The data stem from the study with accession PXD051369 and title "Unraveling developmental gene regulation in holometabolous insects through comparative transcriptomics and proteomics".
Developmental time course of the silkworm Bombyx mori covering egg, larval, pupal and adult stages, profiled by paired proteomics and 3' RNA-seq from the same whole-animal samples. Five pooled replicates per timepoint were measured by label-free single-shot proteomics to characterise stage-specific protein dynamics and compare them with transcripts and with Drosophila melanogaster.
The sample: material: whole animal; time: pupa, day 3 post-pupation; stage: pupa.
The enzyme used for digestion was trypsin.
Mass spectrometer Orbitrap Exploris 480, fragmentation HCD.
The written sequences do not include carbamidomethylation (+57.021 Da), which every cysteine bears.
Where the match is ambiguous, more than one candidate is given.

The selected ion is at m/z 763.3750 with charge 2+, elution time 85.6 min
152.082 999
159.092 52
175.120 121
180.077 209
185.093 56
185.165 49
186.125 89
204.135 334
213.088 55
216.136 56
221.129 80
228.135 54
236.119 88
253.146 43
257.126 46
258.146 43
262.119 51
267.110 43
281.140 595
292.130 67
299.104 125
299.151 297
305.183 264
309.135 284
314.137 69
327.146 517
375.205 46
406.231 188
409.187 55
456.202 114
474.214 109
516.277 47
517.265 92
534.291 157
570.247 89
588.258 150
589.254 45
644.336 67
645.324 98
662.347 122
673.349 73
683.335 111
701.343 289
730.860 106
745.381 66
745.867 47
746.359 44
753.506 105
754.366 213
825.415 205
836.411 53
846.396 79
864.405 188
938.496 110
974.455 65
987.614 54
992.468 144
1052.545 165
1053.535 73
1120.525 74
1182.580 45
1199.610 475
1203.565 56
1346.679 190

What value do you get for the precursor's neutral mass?
1524.735 Da. Working: subtract the proton mass 1.00728 from the m/z, then multiply by 2.

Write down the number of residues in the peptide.
12 amino acid residues.

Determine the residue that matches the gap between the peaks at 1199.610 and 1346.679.
Spacing 147.069 -> phenylalanine (F), residue mass 147.068.

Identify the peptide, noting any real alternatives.
(ac)-HFFNLYQQTTGK
P(correct): 85%

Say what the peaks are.
204.135 is y2, 305.183 is y3, 406.231 is y4, 534.291 is y5, 662.347 is y6, 825.415 is y7, 938.496 is y8, 1052.545 is y9, 1199.610 is y10, 1346.679 is y11, 180.077 is b1, 327.146 is b2, 474.214 is b3, 588.258 is b4, 701.343 is b5, 864.405 is b6, 992.468 is b7, 1120.525 is b8, 186.125 is y2-H2O, 516.277 is y5-H2O, 517.265 is y5-NH3, 644.336 is y6-H2O, 645.324 is y6-NH3, 1182.580 is y10-NH3, 309.135 is b2-H2O, 456.202 is b3-H2O, 570.247 is b4-H2O, 683.335 is b5-H2O, 846.396 is b6-H2O, 974.455 is b7-H2O, 1203.565 is b9-H2O, 152.082 is a1, 299.151 is a2, 673.349 is a5, 836.411 is a6, 754.366 is parent-H2O++, 228.135 is NL internal, 257.126 is QQ internal, 262.119 is FN internal, 292.130 is YQ internal, 375.205 is FNL internal, 409.187 is FFN internal

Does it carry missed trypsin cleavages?
It has none.

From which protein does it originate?
small monomeric GTPase (101735890, A0A8R1WN97), residues 144 to 155.

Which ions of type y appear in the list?
y2, y3, y4, y5, y6, y7, y8, y9, y10 and y11.

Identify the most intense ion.
Peak m/z 152.082 -> a1: the first residue (H), charge 1+, minus CO.